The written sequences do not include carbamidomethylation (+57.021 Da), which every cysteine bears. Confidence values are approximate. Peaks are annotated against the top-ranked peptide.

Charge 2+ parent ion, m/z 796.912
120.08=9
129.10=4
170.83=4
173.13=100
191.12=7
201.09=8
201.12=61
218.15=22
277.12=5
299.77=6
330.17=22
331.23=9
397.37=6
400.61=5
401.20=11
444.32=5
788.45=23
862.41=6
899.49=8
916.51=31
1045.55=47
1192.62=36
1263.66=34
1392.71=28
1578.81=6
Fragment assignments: 218.15 [y2]; 331.23 [y3]; 444.32 [y4]; 788.45 [y7]; 916.51 [y8]; 1045.55 [y9]; 1192.62 [y10]; 1263.66 [y11]; 1392.71 [y12]; 201.12 [b2]; 330.17 [b3]; 401.20 [b4]; 129.10 [y1-H2O]; 899.49 [y8-NH3]; 173.13 [a2]; 201.09 [int EA]; 277.12 [int FE]; 120.08 [immonium F]
Top hit: SIEAFEQSQELIAK (confidence 0.99)
PTMs: none | Molecular formula: C70H113N17O25 | Explained intensity: 92% | Protein match: Protein FAM151B isoform X1 (LOC113497457, A0A7E5VWZ6) | Species: Trichoplusia ni | Neutral mass: 1591.809 Da

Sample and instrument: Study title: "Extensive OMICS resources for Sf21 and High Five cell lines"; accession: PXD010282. Species listed for the study: Spodoptera frugiperda and Trichoplusia ni. The sample: strain: High Five; material: cells; extract: tryptic peptides, high pH reversed-phase prefractionated; method: MaxQuant Andromeda peak list, HCD FTMS. Enzyme used for proteolysis: trypsin. Multiply charged fragments may be listed at their singly charged m/z, since the data were charge-deconvoluted.